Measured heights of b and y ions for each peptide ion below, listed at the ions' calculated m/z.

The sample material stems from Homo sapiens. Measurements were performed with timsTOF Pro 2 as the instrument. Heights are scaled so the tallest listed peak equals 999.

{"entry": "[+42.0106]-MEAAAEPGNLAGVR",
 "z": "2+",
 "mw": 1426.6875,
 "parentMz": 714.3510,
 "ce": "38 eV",
 "peak_mz": [1254.644,1125.601,1054.564,983.527,912.490,783.447,686.394,645.255,516.212,515.330,445.175,402.246,374.138,303.101,274.187],
 "y": [219,273,260,374,171,999,308,174,390,276,450,244,767,317,270],
 "ann": ["y13+","y12+","y11+","y10+","y9+","y8+","y7+","b6+","b5+","y5+","b4+","y4+","b3+","b2+","y2+"]}

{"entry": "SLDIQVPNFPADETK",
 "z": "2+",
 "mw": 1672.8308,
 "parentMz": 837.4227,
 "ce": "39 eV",
 "peak_mz": [1473.722,1358.695,1245.611,1117.552,1018.484,1014.525,807.388,660.320,656.361,557.293,492.230,429.234,316.150,201.123],
 "y": [138,119,459,239,999,186,209,363,643,728,266,473,629,303],
 "ann": ["y13+","y12+","y11+","y10+","y9+","b9+","y7+","y6+","b6+","b5+","y4+","b4+","b3+","b2+"]}

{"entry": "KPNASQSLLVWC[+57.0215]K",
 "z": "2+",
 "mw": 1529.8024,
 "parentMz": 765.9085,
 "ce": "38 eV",
 "peak_mz": [1038.594,939.526,713.358,626.326,592.291,498.267,493.223,307.143],
 "y": [729,398,364,223,675,999,770,972],
 "ann": ["b10+","b9+","b7+","b6+","y4+","b5+","y3+","y2+"]}

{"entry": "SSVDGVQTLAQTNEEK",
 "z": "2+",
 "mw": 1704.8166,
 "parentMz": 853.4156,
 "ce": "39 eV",
 "peak_mz": [1432.691,1317.664,1260.643,1161.575,1086.543,1033.516,958.484,932.468,887.447,819.384,774.363,748.347,673.315,620.289,545.257,519.241,446.188,405.198,389.167,274.140],
 "y": [417,160,438,970,539,535,396,358,333,999,552,468,497,814,637,375,451,413,569,535],
 "ann": ["y13+","y12+","y11+","y10+","b11+","y9+","b10+","y8+","b9+","y7+","b8+","y6+","b7+","y5+","b6+","y4+","b5+","y3+","b4+","b3+"]}

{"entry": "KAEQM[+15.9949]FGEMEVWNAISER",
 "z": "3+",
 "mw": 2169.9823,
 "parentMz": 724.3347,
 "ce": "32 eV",
 "peak_mz": [1296.560,1197.491,937.408,875.437,808.366,689.358,648.784,599.249,575.315,391.194],
 "y": [651,285,668,563,621,470,999,831,923,703],
 "ann": ["b11+","b10+","b8+","y7+","b7+","y6+","b11++","b10++","y5+","y3+"]}

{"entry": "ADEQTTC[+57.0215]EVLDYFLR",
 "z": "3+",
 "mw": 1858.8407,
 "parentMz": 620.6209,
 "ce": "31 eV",
 "peak_mz": [1054.557,935.341,925.514,826.446,806.299,713.362,658.321,646.268,607.797,598.335,545.220,299.671],
 "y": [362,245,309,798,318,999,480,495,176,847,598,813],
 "ann": ["y8+","b8+","y7+","y6+","b7+","y5+","y10++","b6+","y9++","y4+","b5+","y4++"]}

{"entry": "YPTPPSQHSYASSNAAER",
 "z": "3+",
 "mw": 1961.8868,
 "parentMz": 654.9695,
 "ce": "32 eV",
 "peak_mz": [1192.534,1055.475,995.458,968.443,908.426,900.419,851.893,805.380,801.369,794.855,771.367,759.336,752.842,734.343,658.799,647.311,615.283,596.771,579.764,560.279,528.241,498.233,484.725,454.717,446.236,375.199,362.171,261.123],
 "y": [138,252,158,456,216,275,477,430,999,224,170,245,286,234,18,268,227,359,185,222,426,314,204,247,218,204,637,325],
 "ann": ["y11+","y10+","b9+","y9+","b8+","y17++","y16++","y8+","y15++","b15++","b7+","b14++","y14++","y7+","b12++","y6+","b11++","y11++","b10++","y5+","y10++","b9++","y9++","b8++","y4+","y3+","b3+","b2+"]}

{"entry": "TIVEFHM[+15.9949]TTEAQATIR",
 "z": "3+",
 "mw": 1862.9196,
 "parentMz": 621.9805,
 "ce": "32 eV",
 "peak_mz": [1274.616,990.521,825.401,727.377,659.383,460.288,445.241],
 "y": [351,321,739,545,799,999,908],
 "ann": ["y11+","y9+","y14++","b6+","y6+","y4+","y8++"]}

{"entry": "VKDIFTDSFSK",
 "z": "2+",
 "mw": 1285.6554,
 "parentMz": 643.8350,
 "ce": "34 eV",
 "peak_mz": [1059.499,944.472,831.388,684.320,603.350,468.245,381.213,343.198],
 "y": [370,408,647,314,319,999,399,389],
 "ann": ["y9+","y8+","y7+","y6+","b5+","y4+","y3+","b3+"]}